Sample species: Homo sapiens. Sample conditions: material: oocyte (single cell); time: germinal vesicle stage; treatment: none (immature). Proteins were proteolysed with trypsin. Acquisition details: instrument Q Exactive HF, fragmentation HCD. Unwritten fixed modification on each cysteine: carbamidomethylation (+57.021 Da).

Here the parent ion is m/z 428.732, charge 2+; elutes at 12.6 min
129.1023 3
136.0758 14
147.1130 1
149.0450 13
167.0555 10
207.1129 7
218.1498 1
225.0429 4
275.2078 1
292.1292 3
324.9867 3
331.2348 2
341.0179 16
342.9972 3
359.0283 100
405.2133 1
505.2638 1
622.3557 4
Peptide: AYYQLAK [99%]
Mods: none
Elemental formula: C41H61N9O11
Calculated monoisotopic mass: 855.4491 Da
Explained intensity: 17%
Bonds covered: 4 of 6
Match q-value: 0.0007
Organism: Homo sapiens
Order not shown by the fragments: A1-Y2, Y3-Q4
Assignments:
- 129.1023: y1-H2O
- 136.0758: immonium Y
- 147.1130: y1
- 207.1129: a2
- 218.1498: y2
- 331.2348: y3
- 622.3557: y5